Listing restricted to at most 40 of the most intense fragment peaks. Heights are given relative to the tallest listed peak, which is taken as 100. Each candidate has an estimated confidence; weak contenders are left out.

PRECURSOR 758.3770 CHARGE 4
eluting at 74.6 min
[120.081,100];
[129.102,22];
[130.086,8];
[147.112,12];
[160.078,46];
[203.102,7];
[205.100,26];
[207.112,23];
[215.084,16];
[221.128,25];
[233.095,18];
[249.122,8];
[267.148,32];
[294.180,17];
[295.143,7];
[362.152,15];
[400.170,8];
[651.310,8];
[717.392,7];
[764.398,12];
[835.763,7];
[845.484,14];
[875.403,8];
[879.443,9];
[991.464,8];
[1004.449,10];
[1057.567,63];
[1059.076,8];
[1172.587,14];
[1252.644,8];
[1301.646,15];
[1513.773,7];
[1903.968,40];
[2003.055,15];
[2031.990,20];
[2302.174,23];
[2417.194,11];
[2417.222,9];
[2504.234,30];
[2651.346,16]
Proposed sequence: MTFFSDGELVFKDIVEDPDKFYIFK
Certainty: high
PTMs: none
Formula: C145H208N28O41S
Theoretical neutral mass: 3029.4772 Da
Share of listed intensity explained: 79%
Cleavages seen: 16 of 24
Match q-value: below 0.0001
Organism: Mus musculus
Order not fixed by the main ion series: M1-T2, G7-L9, F11-D13, I14-V15, P18-D19, F21-Y22
Peaks accounted for: y1 = 147.112, y2 = 294.180, y5 = 717.392, y6 = 845.484, y8 = 1057.567, y9 = 1172.587, y10 = 1301.646, y12 = 1513.773, y15 = 1903.968, y16 = 2003.055, y19 = 2302.174, y20 = 2417.222, y21 = 2504.234, y21++ = 1252.644, y22 = 2651.346, b2 = 233.095, b22+++ = 875.403, y1-H2O = 129.102, y1-NH3 = 130.086, b2-H2O = 215.084, b3-H2O = 362.152, a2 = 205.100, internal TF-CO = 221.128, internal TF = 249.122, internal FF-CO = 267.148, internal FF = 295.143, internal PDKFY = 651.310, internal PDKFYI = 764.398, immonium F = 120.081

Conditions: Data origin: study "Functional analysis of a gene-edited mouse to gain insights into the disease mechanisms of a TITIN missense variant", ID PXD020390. The sample material stems from Mus musculus. Sample details: material: heart. The protease used was trypsin. Instrument used: Q Exactive.